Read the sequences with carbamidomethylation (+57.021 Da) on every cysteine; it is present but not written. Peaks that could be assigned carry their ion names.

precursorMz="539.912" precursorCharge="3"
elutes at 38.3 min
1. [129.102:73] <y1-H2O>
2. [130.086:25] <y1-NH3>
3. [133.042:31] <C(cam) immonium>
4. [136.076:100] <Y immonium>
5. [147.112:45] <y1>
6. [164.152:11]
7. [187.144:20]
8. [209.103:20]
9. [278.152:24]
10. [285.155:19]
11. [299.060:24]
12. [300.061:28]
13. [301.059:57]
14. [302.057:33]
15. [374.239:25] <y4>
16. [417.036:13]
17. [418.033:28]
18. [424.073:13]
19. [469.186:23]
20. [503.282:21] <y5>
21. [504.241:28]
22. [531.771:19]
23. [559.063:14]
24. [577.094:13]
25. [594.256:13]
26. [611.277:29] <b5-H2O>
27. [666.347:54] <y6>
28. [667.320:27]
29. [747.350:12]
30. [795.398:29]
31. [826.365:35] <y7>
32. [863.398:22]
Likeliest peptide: EQKNEYCYEGGIK
How sure: 0.90
Alternative assignments: -
Monoisotopic mass: 1616.7141 Da | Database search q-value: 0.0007 | From protein: DNA gyrase subunit B (gyrB, A0ABN3ZGD7) | Protein positions: 215-227 | Taxon: Bacillus atrophaeus | Precursor neutral mass: 1616.714 Da | Order taken from the database: E1-Y6, G10-I12

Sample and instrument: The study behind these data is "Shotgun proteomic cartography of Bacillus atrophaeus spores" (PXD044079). The sample is from Bacillus atrophaeus ATCC 9372. Sample details: strain: ATCC 9372; material: spores; extract: SDS-PAGE single band, trypsin digest. Digested with trypsin. Acquisition was done on Q Exactive HF.